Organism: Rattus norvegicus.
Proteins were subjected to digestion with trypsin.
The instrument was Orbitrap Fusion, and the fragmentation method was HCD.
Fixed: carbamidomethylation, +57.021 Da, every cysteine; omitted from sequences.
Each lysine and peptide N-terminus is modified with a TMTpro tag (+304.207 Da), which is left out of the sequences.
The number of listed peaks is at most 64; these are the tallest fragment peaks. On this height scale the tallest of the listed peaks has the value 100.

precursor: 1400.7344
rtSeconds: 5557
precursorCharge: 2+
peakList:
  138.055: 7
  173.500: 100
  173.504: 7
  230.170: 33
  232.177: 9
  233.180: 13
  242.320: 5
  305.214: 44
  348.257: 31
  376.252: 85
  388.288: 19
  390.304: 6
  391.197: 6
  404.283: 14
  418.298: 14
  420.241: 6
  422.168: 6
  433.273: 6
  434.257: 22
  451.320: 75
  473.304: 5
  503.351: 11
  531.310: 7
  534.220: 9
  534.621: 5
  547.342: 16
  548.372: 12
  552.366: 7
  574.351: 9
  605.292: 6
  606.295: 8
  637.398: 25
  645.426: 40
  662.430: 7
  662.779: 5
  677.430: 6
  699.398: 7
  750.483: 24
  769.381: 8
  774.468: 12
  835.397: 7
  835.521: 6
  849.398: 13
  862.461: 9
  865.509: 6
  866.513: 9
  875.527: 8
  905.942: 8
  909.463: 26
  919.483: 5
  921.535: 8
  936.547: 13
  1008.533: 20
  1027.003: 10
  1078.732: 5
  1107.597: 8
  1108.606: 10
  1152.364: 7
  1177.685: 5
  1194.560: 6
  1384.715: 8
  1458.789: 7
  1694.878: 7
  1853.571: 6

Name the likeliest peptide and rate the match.
#1 APTGYDVVAQTADGVDADLWK 0.99

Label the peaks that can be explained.
305.21 cleaved tag; 348.26 a1; 376.25 b1; 451.32 y1; 473.30 b2; 534.22 int(PTGYD); 574.35 b3; 637.40 y2; 750.48 y3; 865.51 y4; 909.46 b6; 936.55 y5; 1008.53 b7; 1107.60 b8; 1108.61 b8 isotope

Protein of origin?
Multivesicular body subunit 12B (Mvb12b, A0ABK0L6V2), residues 64 to 84.